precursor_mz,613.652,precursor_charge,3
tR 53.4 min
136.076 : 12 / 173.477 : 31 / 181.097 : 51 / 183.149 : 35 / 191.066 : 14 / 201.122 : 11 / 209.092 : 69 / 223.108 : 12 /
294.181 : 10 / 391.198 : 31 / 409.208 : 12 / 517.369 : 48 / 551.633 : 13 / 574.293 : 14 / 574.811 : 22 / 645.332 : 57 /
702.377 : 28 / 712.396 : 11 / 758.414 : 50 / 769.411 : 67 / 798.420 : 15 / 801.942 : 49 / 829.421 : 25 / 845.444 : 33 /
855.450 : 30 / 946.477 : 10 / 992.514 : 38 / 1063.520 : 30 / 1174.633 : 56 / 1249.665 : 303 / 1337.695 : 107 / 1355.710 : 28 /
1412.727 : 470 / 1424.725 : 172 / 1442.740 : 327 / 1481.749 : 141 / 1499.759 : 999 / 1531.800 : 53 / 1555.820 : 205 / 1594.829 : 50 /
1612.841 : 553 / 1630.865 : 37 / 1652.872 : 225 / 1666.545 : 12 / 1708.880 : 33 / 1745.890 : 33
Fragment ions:
136.08  immonium Y
191.07  y2
201.12  internal LS
209.09  b2-H2O
409.21  b4-H2O
574.29  y5
574.81  y10²⁺
645.33  y6
702.38  b12-H2O²⁺
758.41  y7
829.42  b7-H2O
845.44  y8
855.45  y15²⁺
992.51  y9
1063.52  b9-H2O
1249.67  y11
1412.73  y12
1481.75  y13-H2O
1499.76  y13
1531.80  b13-H2O
1594.83  y14-H2O
1612.84  y14
1630.87  b14-H2O
1745.89  b15-H2O
Proposed peptides:
1. EPLSYTRFSLARQVDG (0.99)
Mods: none
Molecular formula: C81H127N23O26
Monoisotopic mass: 1837.9323 Da
Share of listed intensity explained: 67%
Bond coverage: 12 of 15
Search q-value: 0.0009
Protein: Transferrin receptor protein 1 (TFRC, P02786)
Location: 16-31

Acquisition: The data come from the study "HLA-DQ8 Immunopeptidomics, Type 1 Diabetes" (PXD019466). Sample from Homo sapiens. Conditions of this sample: material: B lymphoblastoid cells (EBV-transformed), HLA-DQ8 immunopurified peptides; extract: anti-HLA-DQ immunoaffinity, acid elution. Sample preparation did not include digestion with a protease. Instrument = Orbitrap Fusion.